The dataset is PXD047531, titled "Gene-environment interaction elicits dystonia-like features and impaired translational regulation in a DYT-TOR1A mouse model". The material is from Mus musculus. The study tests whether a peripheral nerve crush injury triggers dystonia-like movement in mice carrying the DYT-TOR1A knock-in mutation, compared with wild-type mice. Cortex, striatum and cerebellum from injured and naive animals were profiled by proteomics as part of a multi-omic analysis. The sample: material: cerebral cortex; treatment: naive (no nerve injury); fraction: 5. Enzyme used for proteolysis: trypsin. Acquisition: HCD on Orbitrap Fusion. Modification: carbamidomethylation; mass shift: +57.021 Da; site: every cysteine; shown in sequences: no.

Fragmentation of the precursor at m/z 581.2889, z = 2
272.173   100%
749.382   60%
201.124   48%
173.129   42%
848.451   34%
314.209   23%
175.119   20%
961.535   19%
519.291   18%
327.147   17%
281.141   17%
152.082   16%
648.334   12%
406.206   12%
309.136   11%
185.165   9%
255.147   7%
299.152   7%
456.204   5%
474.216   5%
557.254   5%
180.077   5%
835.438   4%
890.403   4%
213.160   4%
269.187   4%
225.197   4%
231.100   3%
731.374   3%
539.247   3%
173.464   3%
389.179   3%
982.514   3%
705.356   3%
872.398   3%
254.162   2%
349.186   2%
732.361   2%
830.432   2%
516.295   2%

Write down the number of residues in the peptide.
Residue count: 9.

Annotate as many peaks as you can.
175.119: y1
272.173: y2
835.438: y7
982.514: y8
180.077: b1
327.147: b2
474.216: b3
890.403: b7
254.162: y2-H2O
255.147: y2-NH3
309.136: b2-H2O
456.204: b3-H2O
557.254: b4-H2O
872.398: b7-H2O
152.082: a1
299.152: a2

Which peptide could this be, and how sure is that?
[Acetyl]-HFFTVTDPR
Estimated confidence: good, 90%

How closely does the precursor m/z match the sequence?
The expected m/z is 581.2880, making the error +1.5 ppm.

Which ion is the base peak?
m/z 272.173 = y2; the last 2 residues (PR), charge 1+.

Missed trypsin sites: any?
None.